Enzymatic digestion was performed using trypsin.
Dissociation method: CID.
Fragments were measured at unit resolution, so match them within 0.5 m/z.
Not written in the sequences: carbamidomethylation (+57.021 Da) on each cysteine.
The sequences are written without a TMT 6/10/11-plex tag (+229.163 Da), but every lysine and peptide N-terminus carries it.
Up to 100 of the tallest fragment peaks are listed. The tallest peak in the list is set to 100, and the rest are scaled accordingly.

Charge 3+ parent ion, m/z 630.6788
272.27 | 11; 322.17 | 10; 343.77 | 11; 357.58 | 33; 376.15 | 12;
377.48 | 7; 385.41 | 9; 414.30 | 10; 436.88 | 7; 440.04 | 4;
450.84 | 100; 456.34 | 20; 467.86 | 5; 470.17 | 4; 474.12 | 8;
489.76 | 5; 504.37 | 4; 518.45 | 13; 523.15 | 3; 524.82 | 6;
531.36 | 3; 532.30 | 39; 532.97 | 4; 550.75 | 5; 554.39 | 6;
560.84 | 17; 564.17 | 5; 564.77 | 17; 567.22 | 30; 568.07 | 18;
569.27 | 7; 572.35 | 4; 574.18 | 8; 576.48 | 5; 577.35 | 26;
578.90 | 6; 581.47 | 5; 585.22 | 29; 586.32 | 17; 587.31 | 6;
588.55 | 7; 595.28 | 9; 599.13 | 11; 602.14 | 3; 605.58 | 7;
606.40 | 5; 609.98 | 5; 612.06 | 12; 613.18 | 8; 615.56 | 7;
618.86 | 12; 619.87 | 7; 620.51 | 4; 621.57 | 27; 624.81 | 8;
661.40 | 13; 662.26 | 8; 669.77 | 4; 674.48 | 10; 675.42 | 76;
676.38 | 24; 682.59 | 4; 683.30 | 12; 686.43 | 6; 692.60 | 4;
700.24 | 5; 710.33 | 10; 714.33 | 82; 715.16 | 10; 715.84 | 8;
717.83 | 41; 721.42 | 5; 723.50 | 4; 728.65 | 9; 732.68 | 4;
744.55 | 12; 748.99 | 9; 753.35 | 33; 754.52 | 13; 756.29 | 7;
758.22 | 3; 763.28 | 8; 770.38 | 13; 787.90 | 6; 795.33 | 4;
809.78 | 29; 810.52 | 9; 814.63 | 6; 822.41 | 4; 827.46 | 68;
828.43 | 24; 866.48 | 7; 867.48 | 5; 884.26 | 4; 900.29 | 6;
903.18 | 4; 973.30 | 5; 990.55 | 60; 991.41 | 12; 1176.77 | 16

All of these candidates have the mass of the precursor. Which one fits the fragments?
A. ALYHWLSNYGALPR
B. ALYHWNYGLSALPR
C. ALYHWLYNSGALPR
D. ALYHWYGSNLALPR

Option D: ALYHWYGSNLALPR. b and y ions with a match: 18 for A, 17 for B, 16 for C and 23 for D.

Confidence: 0.99
Annotated peaks: y2 (272.27), b4^2 (357.58), y3 (385.41), b2 or y8^2 (414.30), b5^2 (450.84), y4 (456.34), b6^2 (532.30), b7^2 (560.84), b3 (577.35), b8-18^2 (595.28), b9^2 (661.40), y6 (683.30), b4 (714.33), b4 iso1 (715.16), b10^2 (717.83), b11-18^2 (744.55), b11^2 (753.35), y7 (770.38), y8 (827.46), y8 iso1 (828.43), y9 (990.55), y9 iso1 (991.41), y10 (1176.77)